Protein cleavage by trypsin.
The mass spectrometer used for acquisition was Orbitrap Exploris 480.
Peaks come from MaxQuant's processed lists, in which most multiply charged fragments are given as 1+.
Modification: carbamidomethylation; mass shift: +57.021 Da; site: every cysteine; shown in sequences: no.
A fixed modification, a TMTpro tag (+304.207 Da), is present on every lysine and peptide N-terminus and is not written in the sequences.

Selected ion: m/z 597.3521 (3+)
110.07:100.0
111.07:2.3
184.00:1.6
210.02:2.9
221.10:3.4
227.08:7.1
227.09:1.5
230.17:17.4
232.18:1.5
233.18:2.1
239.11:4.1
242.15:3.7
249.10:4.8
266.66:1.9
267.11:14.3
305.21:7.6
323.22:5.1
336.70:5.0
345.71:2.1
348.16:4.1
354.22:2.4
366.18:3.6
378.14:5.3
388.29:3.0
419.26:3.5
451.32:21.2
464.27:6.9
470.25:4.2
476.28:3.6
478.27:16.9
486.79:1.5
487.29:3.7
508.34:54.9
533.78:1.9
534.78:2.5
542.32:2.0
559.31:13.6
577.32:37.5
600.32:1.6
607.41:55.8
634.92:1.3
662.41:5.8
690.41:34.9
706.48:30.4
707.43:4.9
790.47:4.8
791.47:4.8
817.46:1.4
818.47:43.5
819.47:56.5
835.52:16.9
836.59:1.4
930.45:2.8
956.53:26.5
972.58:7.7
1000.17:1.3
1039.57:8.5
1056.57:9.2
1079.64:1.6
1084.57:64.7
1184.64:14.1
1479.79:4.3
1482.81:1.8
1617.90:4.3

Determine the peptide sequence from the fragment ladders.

Precursor m/z 597.3521 at 3+ works out to 1789.034 Da neutral mass.

y series | from C-terminus | start H2O + H+ (19.018):
y1 451.32: +432.30 = K(+304.21)
y2 508.34: +57.02 = G
y3 607.41: +99.07 = V
y4 706.48: +99.07 = V
y5 835.52: +129.04 = E
y6 972.58: +137.06 = H
From: last y ion; to: whole peptide (MH+); difference: 817.46 = a gap of unknown composition

For the b series, read from the N-terminus and start from a proton (1.007):
b1 419.26: +418.25 = N with the terminal +304.21
b2 476.28: +57.02 = G
b3 577.32: +101.04 = T
b4 690.41: +113.09 = L/I
b5 818.47: +128.06 = Q
b7 1084.57: +266.10 = a gap that fits E + H (order open)

Assigned peptide NGTLQHEVVGK, theoretical mass 1789.034 Da. Caveat: nothing in these steps tells L from I.

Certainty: very high
What each peak is: y1+ 451.32, y2+ 508.34, y3+ 607.41, y4+ 706.48, y5+ 835.52, y6+ 972.58, y6++ 486.79, b1+ 419.26, b2+ 476.28, b3+ 577.32, b4+ 690.41, b5+ 818.47, b6++ 478.27, b7+ 1084.57, b3-H2O+ 559.31, b7-H2O++ 533.78, a4+ 662.41, a5+ 790.47, a7+ 1056.57, HE-CO internal 239.11, LQ internal 242.15, HE-H2O internal 249.10, HE internal 267.11, HEV-H2O internal 348.16, HEV internal 366.18, imm. H 110.07, tag ion 305.21, a5+ isotope 791.47